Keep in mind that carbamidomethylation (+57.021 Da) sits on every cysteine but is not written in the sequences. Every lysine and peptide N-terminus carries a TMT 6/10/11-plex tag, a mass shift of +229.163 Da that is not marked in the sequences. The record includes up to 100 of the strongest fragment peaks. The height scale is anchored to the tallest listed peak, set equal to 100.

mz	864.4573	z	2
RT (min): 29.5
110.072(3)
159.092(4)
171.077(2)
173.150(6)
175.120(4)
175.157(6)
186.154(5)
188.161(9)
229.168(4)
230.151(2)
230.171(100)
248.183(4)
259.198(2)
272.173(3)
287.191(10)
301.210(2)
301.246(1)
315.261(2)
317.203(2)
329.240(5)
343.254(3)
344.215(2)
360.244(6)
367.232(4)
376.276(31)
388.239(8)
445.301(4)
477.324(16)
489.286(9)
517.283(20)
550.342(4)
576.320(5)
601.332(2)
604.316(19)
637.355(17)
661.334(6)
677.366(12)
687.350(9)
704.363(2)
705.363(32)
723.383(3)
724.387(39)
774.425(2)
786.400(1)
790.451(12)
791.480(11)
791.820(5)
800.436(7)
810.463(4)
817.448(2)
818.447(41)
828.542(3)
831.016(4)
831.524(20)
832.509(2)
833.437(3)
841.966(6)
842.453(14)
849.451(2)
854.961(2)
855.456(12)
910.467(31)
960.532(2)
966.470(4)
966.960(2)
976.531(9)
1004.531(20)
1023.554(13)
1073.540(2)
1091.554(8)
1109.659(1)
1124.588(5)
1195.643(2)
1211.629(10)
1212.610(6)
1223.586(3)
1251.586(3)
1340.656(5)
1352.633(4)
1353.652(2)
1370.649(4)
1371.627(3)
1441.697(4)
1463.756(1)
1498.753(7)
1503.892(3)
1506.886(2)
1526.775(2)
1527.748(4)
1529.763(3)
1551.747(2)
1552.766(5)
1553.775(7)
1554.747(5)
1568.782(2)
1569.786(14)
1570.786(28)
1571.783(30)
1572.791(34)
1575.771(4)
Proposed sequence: GTESTLWSCTK
Chance of being right: 99%
Modified residues: only the fixed ones; Theoretical neutral mass: 1726.8966 Da; Bond coverage: 10 of 10; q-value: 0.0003; Source protein: Macrophage receptor MARCO (MARCO, Q9UEW3); Location: 490-500; Protein's organism: Homo sapiens; Order not shown by the fragments: none
Fragment assignments:
| m/z | ion |
|---|---|
| 376.276 | y1 |
| 477.324 | y2 |
| 637.355 | y3 |
| 724.387 | y4 |
| 910.467 | y5 |
| 1023.554 | y6 |
| 1124.588 | y7 |
| 1211.629 | y8 |
| 1340.656 | y9 |
| 287.191 | b1 |
| 388.239 | b2 |
| 517.283 | b3 |
| 604.316 | b4 |
| 705.363 | b5 |
| 818.447 | b6 |
| 1004.531 | b7 |
| 1091.554 | b8 |
| 1251.586 | b9 |
| 1352.633 | b10 |
| 687.350 | b5-H2O |
| 800.436 | b6-H2O |
| 1073.540 | b8-H2O |
| 259.198 | a1 |
| 360.244 | a2 |
| 489.286 | a3 |
| 576.320 | a4 |
| 677.366 | a5 |
| 790.451 | a6 |
| 976.531 | a7 |
| 855.456 | precursor-H2O^2 |
| 159.092 | immonium W |
| 230.171 | whole tag |

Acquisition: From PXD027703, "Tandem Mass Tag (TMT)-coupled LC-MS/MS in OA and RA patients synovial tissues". The analysed material came from Homo sapiens. The sample: run type: fraction series; material: synovial tissue; mixed groups: rheumatoid arthritis pools and osteoarthritis pools; extract: high pH reversed-phase peptide fraction. The sample was digested using trypsin. The instrument in this experiment was Q Exactive; ions were fragmented by HCD.